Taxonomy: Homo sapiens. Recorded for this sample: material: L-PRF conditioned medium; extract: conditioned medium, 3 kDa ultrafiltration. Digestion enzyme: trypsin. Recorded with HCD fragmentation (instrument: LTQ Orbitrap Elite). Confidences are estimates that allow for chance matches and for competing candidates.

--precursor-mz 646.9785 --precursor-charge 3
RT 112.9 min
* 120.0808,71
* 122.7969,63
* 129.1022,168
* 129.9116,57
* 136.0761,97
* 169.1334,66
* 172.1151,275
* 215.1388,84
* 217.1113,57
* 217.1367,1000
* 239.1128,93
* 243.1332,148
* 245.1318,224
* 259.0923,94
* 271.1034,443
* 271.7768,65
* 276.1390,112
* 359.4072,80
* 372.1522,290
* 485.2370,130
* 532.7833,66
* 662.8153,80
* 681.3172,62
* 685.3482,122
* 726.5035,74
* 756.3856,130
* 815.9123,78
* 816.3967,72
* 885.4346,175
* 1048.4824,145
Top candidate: MLEEIM(ox)KYEASILTHD, high, 95%
Elemental formula: C84H135N19O29S2
Precursor error: +1.1 ppm
Explained intensity: 71%
Cleavages seen: 8 of 15
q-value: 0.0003
Organism: Homo sapiens
Cleavage: one end was not made by the enzyme
Order not shown by the fragments: M1-L2, E3-K7, S11-I12, H15-D16
Peak annotations:
* 271.1034 = y(2)
* 372.1522 = y(3)
* 485.2370 = y(4)
* 685.3482 = y(6)
* 756.3856 = y(7)
* 885.4346 = y(8)
* 1048.4824 = y(9)
* 245.1318 = b(2)
* 217.1367 = a(2)
* 215.1388 = int LT
* 239.1128 = int TH
* 243.1332 = int LE
* 259.0923 = int EE
* 276.1390 = int M(ox)K
* 136.0761 = imm. Y